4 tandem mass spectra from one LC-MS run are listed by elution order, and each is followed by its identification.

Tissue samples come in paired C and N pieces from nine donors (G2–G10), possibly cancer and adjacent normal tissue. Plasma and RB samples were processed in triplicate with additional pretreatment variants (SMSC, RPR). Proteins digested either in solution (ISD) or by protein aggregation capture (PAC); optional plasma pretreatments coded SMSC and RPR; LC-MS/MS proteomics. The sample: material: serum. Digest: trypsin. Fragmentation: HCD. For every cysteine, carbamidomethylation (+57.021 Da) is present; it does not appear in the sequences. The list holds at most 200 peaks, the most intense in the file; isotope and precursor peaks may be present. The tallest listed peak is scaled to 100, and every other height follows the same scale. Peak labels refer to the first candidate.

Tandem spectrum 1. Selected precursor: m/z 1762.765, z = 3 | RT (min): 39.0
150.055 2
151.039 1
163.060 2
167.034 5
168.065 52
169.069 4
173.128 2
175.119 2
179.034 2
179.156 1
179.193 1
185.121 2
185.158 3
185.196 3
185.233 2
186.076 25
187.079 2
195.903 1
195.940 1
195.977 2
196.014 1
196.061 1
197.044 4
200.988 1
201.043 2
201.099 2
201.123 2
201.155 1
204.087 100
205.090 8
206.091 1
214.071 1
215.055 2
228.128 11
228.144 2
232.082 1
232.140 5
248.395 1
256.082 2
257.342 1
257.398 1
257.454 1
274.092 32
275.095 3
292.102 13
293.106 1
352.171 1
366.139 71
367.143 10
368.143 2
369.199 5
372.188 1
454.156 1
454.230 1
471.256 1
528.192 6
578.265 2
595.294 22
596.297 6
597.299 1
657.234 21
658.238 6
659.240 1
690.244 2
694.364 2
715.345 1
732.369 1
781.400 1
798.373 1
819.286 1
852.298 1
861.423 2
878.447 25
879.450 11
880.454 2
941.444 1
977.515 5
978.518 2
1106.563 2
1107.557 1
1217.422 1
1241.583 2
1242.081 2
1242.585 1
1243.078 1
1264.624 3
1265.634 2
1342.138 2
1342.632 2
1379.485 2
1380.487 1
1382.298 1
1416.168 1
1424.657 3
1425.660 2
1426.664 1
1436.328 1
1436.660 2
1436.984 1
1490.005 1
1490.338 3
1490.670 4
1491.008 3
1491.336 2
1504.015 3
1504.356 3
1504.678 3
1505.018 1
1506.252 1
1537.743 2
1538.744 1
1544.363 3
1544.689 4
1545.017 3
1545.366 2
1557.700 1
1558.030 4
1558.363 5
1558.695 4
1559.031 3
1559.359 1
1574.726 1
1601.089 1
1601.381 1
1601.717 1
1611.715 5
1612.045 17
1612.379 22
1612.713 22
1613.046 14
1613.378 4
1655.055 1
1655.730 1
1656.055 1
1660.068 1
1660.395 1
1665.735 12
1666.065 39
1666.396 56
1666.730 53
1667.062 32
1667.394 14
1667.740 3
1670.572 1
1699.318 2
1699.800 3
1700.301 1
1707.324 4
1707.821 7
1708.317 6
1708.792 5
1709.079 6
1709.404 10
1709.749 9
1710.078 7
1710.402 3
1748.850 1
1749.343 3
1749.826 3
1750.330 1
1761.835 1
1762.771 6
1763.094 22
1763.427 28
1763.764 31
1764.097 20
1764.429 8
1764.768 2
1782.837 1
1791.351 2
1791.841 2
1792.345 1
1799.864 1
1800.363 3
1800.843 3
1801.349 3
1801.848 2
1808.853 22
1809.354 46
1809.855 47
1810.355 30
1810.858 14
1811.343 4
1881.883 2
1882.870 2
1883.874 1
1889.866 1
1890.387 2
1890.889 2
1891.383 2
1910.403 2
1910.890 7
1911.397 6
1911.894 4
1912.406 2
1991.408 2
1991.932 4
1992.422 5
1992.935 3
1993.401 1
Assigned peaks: 168.065 ox HexNAc-2H2O; 169.069 ox HexNAc-2H2O M+1; 173.128 a2; 175.119 y1; 186.076 ox HexNAc-H2O; 187.079 ox HexNAc-H2O M+1; 201.123 b2; 204.087 ox HexNAc; 205.090 ox HexNAc M+1; 206.091 ox HexNAc M+2; 232.140 y2; 274.092 ox NeuAc-H2O; 275.095 ox NeuAc-H2O M+1; 292.102 ox NeuAc; 293.106 ox NeuAc M+1; 352.171 y3-NH3; 366.139 ox HexHexNAc; 367.143 ox HexHexNAc M+1; 368.143 ox HexHexNAc M+2; 369.199 y3; 372.188 b4; 454.230 b5-NH3; 471.256 b5; 528.192 ox Hex2HexNAc; 578.265 y5-NH3; 595.294 y5; 596.297 y5 M+1; 597.299 y5 M+2; 657.234 ox HexHexNAcNeuAc; 658.238 ox HexHexNAcNeuAc M+1; 659.240 ox HexHexNAcNeuAc M+2; 694.364 y6; 715.345 b7-NH3; 732.369 b7; 781.400 y7; 861.423 y8-NH3; 878.447 y8; 879.450 y8 M+1; 880.454 y8 M+2; 977.515 y9; 978.518 y9 M+1; 1106.563 y10; 1107.557 y10 M+1; 1241.583 y23++; 1242.081 y23++ M+1; 1242.585 y23++ M+2; 1243.078 y23++ M+3; 1264.624 y12; 1265.634 y12 M+1; 1424.657 y13; 1425.660 y13 M+1; 1426.664 y13 M+2; 1537.743 y14; 1538.744 y14 M+1; 1707.324 Y0++; 1707.821 Y0++ M+1; 1708.317 Y0++ M+2; 1762.771 p+++; 1763.094 p+++ M+1; 1763.427 p+++ M+2; 1763.764 p+++ M+3; 1808.853 Y1++; 1809.354 Y1++ M+1; 1809.855 Y1++ M+2; 1810.355 Y1++ M+3; 1881.883 y17; 1910.403 Y2++; 1910.890 Y2++ M+1; 1911.397 Y2++ M+2; 1911.894 Y2++ M+3; 1991.408 Y3++
Leading candidate: SLGNVNFTVSAEALESQELCGTEVPSVPEHGR with an N-glycan of about 1873 Da, composition not settled (very likely)
Neutral mass: 5285.273 Da

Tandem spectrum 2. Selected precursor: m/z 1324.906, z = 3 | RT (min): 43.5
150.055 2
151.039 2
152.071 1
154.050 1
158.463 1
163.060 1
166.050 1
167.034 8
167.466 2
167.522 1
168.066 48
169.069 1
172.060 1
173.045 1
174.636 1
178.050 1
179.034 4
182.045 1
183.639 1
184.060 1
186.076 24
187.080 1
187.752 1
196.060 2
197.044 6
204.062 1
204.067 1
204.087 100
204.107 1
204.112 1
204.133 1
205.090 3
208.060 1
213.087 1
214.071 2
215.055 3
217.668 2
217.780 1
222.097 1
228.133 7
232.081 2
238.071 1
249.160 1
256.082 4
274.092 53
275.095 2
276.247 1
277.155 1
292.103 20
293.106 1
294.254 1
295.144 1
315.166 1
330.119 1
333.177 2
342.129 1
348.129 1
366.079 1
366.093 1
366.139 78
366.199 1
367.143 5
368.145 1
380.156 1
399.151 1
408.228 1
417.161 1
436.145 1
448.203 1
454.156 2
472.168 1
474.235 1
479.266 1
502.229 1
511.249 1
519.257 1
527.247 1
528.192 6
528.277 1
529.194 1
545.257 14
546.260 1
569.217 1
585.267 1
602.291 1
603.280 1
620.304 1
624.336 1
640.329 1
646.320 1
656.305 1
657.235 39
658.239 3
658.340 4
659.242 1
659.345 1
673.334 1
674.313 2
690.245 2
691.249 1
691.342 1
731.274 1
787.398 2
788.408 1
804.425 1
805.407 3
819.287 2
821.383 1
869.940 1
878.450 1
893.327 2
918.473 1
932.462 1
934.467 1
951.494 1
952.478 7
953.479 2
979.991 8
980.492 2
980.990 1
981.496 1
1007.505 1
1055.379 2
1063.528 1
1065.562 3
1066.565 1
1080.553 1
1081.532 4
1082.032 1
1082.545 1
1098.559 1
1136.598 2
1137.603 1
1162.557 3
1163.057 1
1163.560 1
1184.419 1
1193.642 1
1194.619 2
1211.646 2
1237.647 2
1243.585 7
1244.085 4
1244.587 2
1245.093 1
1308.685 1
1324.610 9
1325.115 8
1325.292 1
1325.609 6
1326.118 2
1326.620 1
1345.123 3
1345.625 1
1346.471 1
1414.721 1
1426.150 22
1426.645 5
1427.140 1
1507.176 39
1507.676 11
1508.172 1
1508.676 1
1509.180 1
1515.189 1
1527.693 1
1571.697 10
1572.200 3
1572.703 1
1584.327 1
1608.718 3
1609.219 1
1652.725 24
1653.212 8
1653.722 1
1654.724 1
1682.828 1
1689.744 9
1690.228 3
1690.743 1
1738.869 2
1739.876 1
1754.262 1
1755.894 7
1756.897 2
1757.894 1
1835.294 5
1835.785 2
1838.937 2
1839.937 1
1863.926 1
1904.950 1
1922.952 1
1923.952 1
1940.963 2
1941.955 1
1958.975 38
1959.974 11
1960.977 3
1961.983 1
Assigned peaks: 168.066 ox HexNAc-2H2O; 169.069 ox HexNAc-2H2O M+1; 186.076 ox HexNAc-H2O; 187.080 ox HexNAc-H2O M+1; 204.087 ox HexNAc; 204.133 y2; 213.087 internal PD; 249.160 a2; 295.144 internal FF; 315.166 y3-H2O; 333.177 y3; 342.129 internal PDE; 366.139 ox HexHexNAc; 367.143 ox HexHexNAc M+1; 368.145 ox HexHexNAc M+2; 399.151 internal PDEG; 408.228 internal IFF; 479.266 internal AIFF; 519.257 b5; 527.247 y5-H2O; 528.192 ox Hex2HexNAc; 529.194 ox Hex2HexNAc M+1; 545.257 y5; 546.260 y5 M+1; 658.340 y6; 659.345 y6 M+1; 674.313 b7-NH3; 787.398 b8-NH3; 805.407 y7; 878.450 Y0++; 934.467 b9-NH3; 952.478 y8; 953.479 y8 M+1; 979.991 Y1++; 980.492 Y1++ M+1; 980.990 Y1++ M+2; 981.496 Y1++ M+3; 1065.562 y9; 1066.565 y9 M+1; 1081.532 b10-NH3; 1082.545 b10-NH3 M+1; 1098.559 b10; 1136.598 y10; 1137.603 y10 M+1; 1162.557 Y3++; 1163.057 Y3++ M+1; 1163.560 Y3++ M+2; 1194.619 b11-NH3; 1211.646 b11; 1237.647 y11; 1243.585 Y4++; 1244.085 Y4++ M+1; 1244.587 Y4++ M+2; 1245.093 Y4++ M+3; 1755.894 Y0; 1756.897 Y0 M+1; 1757.894 Y0 M+2; 1958.975 Y1; 1959.974 Y1 M+1; 1960.977 Y1 M+2; 1961.983 Y1 M+3
Leading candidate: YLGNATAIFFLPDEGK with an N-glycan of about 2216 Da, composition not settled, taking the precursor as the M+1 isotope peak (very likely)
Neutral mass: 3971.696 Da

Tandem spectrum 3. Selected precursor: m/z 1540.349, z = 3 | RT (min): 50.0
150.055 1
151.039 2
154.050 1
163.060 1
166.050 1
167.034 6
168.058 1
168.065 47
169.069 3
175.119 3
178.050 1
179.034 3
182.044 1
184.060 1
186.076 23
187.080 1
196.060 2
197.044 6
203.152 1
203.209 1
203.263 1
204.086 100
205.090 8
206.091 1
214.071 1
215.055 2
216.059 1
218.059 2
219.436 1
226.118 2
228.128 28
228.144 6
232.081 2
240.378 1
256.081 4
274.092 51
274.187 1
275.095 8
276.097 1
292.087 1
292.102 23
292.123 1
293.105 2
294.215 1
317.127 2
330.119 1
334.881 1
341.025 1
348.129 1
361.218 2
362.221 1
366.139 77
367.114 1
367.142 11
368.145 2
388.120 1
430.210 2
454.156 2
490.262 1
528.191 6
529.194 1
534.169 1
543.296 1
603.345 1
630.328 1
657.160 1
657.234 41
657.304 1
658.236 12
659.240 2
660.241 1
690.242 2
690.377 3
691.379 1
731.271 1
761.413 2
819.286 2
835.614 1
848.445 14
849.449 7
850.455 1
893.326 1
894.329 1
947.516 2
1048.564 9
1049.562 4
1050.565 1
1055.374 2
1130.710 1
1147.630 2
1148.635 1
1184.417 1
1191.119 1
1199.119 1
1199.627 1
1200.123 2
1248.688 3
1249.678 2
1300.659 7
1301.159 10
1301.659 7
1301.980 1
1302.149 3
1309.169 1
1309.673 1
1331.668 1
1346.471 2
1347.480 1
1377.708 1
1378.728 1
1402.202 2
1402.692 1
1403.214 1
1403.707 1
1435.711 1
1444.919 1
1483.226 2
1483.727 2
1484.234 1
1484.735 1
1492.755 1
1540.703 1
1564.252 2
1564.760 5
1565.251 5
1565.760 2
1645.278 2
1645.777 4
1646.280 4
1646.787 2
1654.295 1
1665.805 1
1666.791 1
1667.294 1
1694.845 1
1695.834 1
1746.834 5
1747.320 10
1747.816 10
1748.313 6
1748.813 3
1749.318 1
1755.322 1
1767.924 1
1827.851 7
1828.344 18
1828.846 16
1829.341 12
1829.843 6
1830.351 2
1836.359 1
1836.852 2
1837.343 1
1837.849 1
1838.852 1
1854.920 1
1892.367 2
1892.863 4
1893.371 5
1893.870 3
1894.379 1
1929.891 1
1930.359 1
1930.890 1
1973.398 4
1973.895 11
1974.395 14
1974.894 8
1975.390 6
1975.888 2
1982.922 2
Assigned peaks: 168.065 ox HexNAc-2H2O; 169.069 ox HexNAc-2H2O M+1; 175.119 y1; 186.076 ox HexNAc-H2O; 187.080 ox HexNAc-H2O M+1; 204.086 ox HexNAc; 205.090 ox HexNAc M+1; 218.059 b2; 274.092 ox NeuAc-H2O; 275.095 ox NeuAc-H2O M+1; 276.097 ox NeuAc-H2O M+2; 292.102 ox NeuAc; 293.105 ox NeuAc M+1; 317.127 b3; 361.218 y3; 362.221 y3 M+1; 366.139 ox HexHexNAc; 367.142 ox HexHexNAc M+1; 368.145 ox HexHexNAc M+2; 430.210 b4; 490.262 y4; 528.191 ox Hex2HexNAc; 529.194 ox Hex2HexNAc M+1; 657.234 ox HexHexNAcNeuAc; 658.236 ox HexHexNAcNeuAc M+1; 659.240 ox HexHexNAcNeuAc M+2; 660.241 ox HexHexNAcNeuAc M+3; 690.377 y6; 691.379 y6 M+1; 761.413 y7; 848.445 y8; 849.449 y8 M+1; 850.455 y8 M+2; 947.516 y9; 1048.564 y10; 1049.562 y10 M+1; 1050.565 y10 M+2; 1147.630 y11; 1148.635 y11 M+1; 1199.119 Y0++; 1199.627 Y0++ M+1; 1200.123 Y0++ M+2; 1248.688 y12; 1300.659 Y1++; 1301.159 Y1++ M+1; 1301.659 Y1++ M+2; 1377.708 y13; 1402.202 Y2++; 1402.692 Y2++ M+1; 1483.226 Y3++; 1483.727 Y3++ M+1; 1484.234 Y3++ M+2; 1484.735 Y3++ M+3; 1564.252 Y4++; 1564.760 Y4++ M+1; 1565.251 Y4++ M+2; 1565.760 Y4++ M+3; 1645.278 Y5++; 1645.777 Y5++ M+1; 1646.280 Y5++ M+2; 1646.787 Y5++ M+3
Leading candidate: GCVLLSYLNETVTVSASLESVR plus an N-glycan near 2222 Da; its composition is open (very likely)
Neutral mass: 4618.025 Da

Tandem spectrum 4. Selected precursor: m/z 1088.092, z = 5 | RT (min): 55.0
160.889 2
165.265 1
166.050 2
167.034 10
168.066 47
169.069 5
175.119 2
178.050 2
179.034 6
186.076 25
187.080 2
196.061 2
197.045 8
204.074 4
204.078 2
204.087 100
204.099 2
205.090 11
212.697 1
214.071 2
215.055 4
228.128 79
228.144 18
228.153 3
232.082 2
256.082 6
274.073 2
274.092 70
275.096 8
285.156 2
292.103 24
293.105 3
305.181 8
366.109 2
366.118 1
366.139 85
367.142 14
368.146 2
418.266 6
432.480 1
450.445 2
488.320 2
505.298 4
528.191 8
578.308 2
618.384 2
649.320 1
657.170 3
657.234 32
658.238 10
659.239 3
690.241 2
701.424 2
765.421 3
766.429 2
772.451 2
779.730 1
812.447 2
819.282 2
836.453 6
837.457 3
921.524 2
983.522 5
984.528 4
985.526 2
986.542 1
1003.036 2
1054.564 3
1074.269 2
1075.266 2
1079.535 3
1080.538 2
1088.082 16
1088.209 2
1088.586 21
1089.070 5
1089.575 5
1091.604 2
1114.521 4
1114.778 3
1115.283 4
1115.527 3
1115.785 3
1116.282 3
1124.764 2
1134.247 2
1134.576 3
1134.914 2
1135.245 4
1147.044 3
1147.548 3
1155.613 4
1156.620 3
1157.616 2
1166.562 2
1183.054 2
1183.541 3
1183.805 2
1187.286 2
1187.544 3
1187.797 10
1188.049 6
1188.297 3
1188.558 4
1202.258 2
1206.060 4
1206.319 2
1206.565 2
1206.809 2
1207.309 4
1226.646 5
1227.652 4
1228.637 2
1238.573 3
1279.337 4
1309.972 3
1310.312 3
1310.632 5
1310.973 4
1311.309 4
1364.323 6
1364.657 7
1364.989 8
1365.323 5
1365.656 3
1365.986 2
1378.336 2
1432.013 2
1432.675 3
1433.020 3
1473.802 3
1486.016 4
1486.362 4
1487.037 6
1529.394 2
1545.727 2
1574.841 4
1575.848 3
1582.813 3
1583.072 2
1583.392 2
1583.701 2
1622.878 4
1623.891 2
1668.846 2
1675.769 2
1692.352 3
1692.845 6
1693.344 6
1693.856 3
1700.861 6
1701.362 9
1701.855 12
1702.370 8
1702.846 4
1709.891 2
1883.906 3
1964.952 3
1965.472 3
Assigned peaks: 168.066 ox HexNAc-2H2O; 169.069 ox HexNAc-2H2O M+1; 186.076 ox HexNAc-H2O; 187.080 ox HexNAc-H2O M+1; 204.087 ox HexNAc; 205.090 ox HexNAc M+1; 274.092 ox NeuAc-H2O; 275.096 ox NeuAc-H2O M+1; 292.103 ox NeuAc; 293.105 ox NeuAc M+1; 305.181 y3; 366.139 ox HexHexNAc; 367.142 ox HexHexNAc M+1; 368.146 ox HexHexNAc M+2; 418.266 y4; 505.298 y5; 528.191 ox Hex2HexNAc; 578.308 b5; 618.384 y6; 657.234 ox HexHexNAcNeuAc; 658.238 ox HexHexNAcNeuAc M+1; 659.239 ox HexHexNAcNeuAc M+2; 701.424 y7-CH4SO; 765.421 y7; 766.429 y7 M+1; 772.451 y8-CH4SO; 836.453 y8; 837.457 y8 M+1; 983.522 y9; 984.528 y9 M+1; 985.526 y9 M+2; 1054.564 y10; 1091.604 y11-CH4SO; 1134.247 Y1+++; 1134.576 Y1+++ M+1; 1134.914 Y1+++ M+2; 1135.245 Y1+++ M+3; 1155.613 y11; 1156.620 y11 M+1; 1157.616 y11 M+2; 1226.646 y12; 1227.652 y12 M+1; 1309.972 Y4+++; 1310.312 Y4+++ M+1; 1622.878 y16; 1623.891 y16 M+1; 1700.861 Y1++; 1701.362 Y1++ M+1; 1701.855 Y1++ M+2; 1702.370 Y1++ M+3; 1709.891 y17
Leading candidate: QLAHQSN[Glycan:HexNAc4Hex7NeuAc1]STNIFFSPVSIATAFAM[Oxidation]LSLGTK as its M+1 isotope (very likely)
Theoretical neutral mass: 5434.4054 Da
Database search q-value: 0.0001
Neutral mass: 5435.424 Da (M+1 peak)